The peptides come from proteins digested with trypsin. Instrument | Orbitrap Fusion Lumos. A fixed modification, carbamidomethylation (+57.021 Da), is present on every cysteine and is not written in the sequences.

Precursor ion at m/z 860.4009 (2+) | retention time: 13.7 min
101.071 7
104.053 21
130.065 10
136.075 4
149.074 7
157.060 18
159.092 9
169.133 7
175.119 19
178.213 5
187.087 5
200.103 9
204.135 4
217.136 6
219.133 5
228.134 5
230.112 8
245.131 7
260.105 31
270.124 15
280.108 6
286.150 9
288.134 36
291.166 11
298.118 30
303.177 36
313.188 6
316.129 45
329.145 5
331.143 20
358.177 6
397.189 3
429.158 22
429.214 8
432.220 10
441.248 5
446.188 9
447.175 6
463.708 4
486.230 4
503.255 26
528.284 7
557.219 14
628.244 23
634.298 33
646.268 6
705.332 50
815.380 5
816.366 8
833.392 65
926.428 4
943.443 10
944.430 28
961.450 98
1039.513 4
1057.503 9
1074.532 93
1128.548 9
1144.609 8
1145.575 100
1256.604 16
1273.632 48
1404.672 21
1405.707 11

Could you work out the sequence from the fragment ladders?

Charge 2+ and m/z 860.4009 put the neutral mass of the precursor at 1718.787 Da.

y ladder as read from the C-terminus, with water plus a proton (19.018) as the base:
y1 175.119: +156.101 = R
y2 303.177: +128.058 = Q
y3 432.220: +129.043 = E
y4 503.255: +71.035 = A
y5 634.298: +131.043 = M
y6 705.332: +71.034 = A
y7 833.392: +128.060 = Q
y8 961.450: +128.058 = Q
y9 1074.532: +113.082 = L/I
y10 1145.575: +71.043 = A
y11 1273.632: +128.057 = Q
y12 1404.672: +131.040 = M
Going from the last y ion to the whole peptide (MH+): 315.12 = a gap that fits E + W (order open)

With a proton (1.007) as the starting point, the b ladder from the N-terminus reads:
b2 316.129: +315.122 = a gap that fits E + W (order open)
b ion 646.268: +330.139 = residues not identified by this step

These steps get as far as <315.122>MQALQQAMAEQR, leaving the gaps open. L = Leu or Ile.

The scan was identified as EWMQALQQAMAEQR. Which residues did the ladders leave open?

315.122: EW, 315.122 by calculation
Whole peptide: calculated 1718.787 Da, measured 1718.787.

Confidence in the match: 0.99
Identified fragments:
101.071 imm(Q)
104.053 imm(M)
159.092 imm(W)
175.119 y_1
200.103 int QA
260.105 int MQ
286.150 y_2-17
288.134 a_2
298.118 b_2-18
303.177 y_2
313.188 int QAL
316.129 b_2
329.145 int AEQ
331.143 int MQA
429.158 b_3-18
432.220 y_3
441.248 int QALQ
446.188 int WMQ
486.230 y_4-17
503.255 y_4
557.219 b_4-18
634.298 y_5
646.268 b_5
705.332 y_6
815.380 y_7-18
816.366 y_7-17
833.392 y_7
943.443 y_8-18
944.430 y_8-17
961.450 y_8
1057.503 y_9-17
1074.532 y_9
1128.548 y_10-17
1145.575 y_10
1256.604 y_11-17
1273.632 y_11
1404.672 y_12